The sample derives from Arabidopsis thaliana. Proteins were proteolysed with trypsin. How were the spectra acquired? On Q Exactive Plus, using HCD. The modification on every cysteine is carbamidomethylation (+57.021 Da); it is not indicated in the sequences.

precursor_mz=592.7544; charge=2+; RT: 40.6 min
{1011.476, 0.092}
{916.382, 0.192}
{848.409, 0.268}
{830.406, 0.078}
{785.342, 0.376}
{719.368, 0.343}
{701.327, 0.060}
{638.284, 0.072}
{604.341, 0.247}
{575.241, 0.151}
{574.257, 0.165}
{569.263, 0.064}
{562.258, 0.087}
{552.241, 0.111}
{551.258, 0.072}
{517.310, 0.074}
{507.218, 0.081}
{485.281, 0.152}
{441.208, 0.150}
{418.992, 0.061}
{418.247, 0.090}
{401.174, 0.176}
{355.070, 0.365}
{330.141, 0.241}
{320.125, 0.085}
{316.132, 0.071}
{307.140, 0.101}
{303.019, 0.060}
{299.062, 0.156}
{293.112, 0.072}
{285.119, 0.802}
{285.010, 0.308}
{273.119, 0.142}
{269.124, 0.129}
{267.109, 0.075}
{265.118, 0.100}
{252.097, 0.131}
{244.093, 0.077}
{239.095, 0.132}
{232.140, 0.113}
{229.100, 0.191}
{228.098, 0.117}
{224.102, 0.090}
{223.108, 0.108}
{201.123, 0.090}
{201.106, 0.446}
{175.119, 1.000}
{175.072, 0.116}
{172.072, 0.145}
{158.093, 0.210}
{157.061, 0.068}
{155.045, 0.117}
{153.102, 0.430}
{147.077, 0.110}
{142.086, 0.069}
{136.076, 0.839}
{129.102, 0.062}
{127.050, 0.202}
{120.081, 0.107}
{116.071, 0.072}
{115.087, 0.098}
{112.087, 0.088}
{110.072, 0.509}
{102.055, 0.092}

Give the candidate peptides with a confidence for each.
GNPMSEQGVHE
Est. probability: 99%

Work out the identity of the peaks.
285.119 -> y2, 441.208 -> y4, 569.263 -> y5, 785.342 -> y7, 916.382 -> y8, 507.218 -> y9²⁺, 172.072 -> b2, 269.124 -> b3, 267.109 -> y2-H2O, 551.258 -> y5-H2O, 552.241 -> y5-NH3, 155.045 -> b2-NH3, 252.097 -> b3-NH3, 316.132 -> internal PMS, 102.055 -> imm E, 110.072 -> imm H

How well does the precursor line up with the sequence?
Calculated m/z: 592.7537; error: +1.2 ppm.

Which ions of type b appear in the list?
b2 and b3.